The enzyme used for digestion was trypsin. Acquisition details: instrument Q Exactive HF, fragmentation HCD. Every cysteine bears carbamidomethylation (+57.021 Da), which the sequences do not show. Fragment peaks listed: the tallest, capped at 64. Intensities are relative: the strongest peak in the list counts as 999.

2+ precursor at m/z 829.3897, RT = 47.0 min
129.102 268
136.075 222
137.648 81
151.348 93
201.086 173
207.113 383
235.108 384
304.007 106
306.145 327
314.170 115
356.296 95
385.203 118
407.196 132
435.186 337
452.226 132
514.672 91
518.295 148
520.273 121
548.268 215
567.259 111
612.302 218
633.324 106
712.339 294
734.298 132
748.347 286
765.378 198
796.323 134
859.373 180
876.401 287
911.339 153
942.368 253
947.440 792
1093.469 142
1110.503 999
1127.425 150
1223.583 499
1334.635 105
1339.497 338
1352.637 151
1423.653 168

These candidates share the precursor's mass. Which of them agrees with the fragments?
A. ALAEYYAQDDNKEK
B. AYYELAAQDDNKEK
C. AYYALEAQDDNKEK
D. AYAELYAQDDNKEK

AYAELYAQDDNKEK, listed as D. Per candidate, the matched b and y ions number 8 for A, 8 for B, 8 for C and 15 for D.

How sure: 99%
Peak assignments:
129.102 → y1-H2O
136.075 → imm Y
201.086 → int AE
207.113 → a2
235.108 → b2
306.145 → b3
314.170 → int AEL
435.186 → b4
518.295 → y4
520.273 → a5
548.268 → b5
612.302 → y10++
633.324 → y5
712.339 → y12++
748.347 → y6
859.373 → y7-NH3
876.401 → y7
947.440 → y8
1093.469 → y9-NH3
1110.503 → y9
1223.583 → y10
1334.635 → y11-H2O
1352.637 → y11
1423.653 → y12